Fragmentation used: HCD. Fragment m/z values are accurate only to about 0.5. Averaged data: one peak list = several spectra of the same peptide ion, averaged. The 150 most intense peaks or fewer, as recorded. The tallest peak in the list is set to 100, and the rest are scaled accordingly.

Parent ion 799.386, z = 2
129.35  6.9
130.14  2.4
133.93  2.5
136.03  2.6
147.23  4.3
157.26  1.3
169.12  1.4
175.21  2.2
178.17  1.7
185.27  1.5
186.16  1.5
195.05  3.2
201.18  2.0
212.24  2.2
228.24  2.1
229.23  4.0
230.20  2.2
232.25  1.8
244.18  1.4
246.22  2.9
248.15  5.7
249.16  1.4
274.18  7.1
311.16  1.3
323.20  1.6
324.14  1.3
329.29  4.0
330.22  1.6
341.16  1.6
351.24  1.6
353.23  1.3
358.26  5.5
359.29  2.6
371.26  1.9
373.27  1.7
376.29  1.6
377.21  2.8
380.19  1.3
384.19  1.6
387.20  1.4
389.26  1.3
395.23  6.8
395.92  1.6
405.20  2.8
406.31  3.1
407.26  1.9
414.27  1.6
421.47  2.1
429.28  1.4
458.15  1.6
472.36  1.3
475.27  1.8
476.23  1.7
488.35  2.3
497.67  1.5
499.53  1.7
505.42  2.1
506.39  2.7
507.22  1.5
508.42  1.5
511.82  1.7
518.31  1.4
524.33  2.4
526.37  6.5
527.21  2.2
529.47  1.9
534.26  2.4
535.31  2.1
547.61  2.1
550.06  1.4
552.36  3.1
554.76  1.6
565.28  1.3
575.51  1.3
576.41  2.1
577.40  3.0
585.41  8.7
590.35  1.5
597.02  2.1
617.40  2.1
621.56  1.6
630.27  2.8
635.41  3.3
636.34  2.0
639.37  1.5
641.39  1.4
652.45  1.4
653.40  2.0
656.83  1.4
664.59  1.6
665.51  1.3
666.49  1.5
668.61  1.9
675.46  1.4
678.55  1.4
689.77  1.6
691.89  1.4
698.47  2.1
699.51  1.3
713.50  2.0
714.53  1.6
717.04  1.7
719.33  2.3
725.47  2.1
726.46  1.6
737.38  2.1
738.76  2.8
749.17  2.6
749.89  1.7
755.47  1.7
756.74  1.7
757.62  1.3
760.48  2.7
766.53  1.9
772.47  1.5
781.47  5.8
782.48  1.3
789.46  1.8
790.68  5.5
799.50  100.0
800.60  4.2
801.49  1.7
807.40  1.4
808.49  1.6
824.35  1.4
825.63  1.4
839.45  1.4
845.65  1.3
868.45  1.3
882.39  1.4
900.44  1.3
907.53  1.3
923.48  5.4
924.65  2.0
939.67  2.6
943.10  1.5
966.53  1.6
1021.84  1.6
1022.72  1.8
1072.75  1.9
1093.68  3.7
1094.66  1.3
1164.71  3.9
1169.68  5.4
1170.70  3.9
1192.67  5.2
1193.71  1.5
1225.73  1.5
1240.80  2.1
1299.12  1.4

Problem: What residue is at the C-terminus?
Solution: Lysine, i.e. K.

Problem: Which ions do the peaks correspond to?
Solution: 147.23 y1; 228.24 y2-H2O; 246.22 y2; 373.27 b3; 389.26 y3-NH3; 406.31 y3; 488.35 y4-NH3; 505.42 y4; 576.41 y5; 577.40 b5; 675.46 y6; 772.47 y7-H2O; 790.68 prec-H2O²⁺; 808.49 b8; 923.48 b9; 924.65 b9 isotope; 1093.68 b11; 1094.66 b11 isotope; 1192.67 b12; 1193.71 b12 isotope; 1225.73 y12

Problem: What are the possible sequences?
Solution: {"RTDGFSGSDVAVC(+57.02)VK": "99%"}

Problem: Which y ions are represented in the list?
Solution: y1, y2, y3, y4, y5, y6 and y12.

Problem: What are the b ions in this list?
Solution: b3, b5, b8, b9, b11 and b12.

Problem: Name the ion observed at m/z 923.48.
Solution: Ion b9 is the peak at m/z 923.48: the first 9 residues (RTDGFSGSD), charge 1+.